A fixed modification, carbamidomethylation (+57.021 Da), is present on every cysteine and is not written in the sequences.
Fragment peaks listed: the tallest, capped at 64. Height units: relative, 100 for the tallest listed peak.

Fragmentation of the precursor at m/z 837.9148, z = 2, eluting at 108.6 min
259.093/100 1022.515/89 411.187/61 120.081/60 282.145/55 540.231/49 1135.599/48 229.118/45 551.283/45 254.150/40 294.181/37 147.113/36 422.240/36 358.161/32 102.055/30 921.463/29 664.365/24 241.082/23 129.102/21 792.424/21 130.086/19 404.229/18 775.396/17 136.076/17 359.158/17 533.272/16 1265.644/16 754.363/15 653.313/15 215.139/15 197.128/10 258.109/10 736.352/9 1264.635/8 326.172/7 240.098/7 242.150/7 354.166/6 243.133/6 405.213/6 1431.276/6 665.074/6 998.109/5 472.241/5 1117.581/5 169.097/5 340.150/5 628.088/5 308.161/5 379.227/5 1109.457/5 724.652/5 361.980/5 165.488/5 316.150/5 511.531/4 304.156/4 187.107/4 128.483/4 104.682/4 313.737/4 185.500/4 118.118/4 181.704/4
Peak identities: 147.113 = y1 +K, 294.181 = y2 +F, 422.240 = y3 +Q, 551.283 = y4 +E, 664.365 = y5 +L, 792.424 = y6 +Q, 921.463 = y7 +E, 1022.515 = y8 +T, 1135.599 = y9 +L, 1264.635 = y10 +E, 282.145 = b3 +(pyro)-QAV, 411.187 = b4 +E, 540.231 = b5 +E, 653.313 = b6 +L, 754.363 = b7 +T, 129.102 = y1-H2O, 130.086 = y1-NH3, 404.229 = y3-H2O, 405.213 = y3-NH3, 533.272 = y4-H2O, 775.396 = y6-NH3, 1117.581 = y9-H2O, 736.352 = b7-H2O, 254.150 = a3, 197.128 = int. LT-H2O, 215.139 = int. LT, 229.118 = int. VE, 240.098 = int. EQ-H2O, 241.082 = int. EE-H2O, 242.150 = int. QL, 243.133 = int. EL, 258.109 = int. EQ, 259.093 = int. EE, 340.150 = int. VEE-H2O, 358.161 = int. VEE, 359.158 = int. TEQ, 472.241 = int. LTEQ, 102.055 = E immonium, 120.081 = F immonium
Possible sequences: {"(pyro)-QAVEELTEQLEQFK": "confident, 99%"}
Elemental formula: C74H115N17O27; Residues the ladder does not order: Q1-V3

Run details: Material from Homo sapiens was analysed. Metastatic castration resistant prostate cancer tissues obtained at rapid autopsy were profiled by phosphoproteomics and integrated with mutational and transcriptomic data to infer activated kinases and signaling networks per patient. Patient pathway profiles were compared with prostate cancer cell lines such as 22Rv1. Experimental condition: method: Q Exactive. Fragment ions were generated by HCD.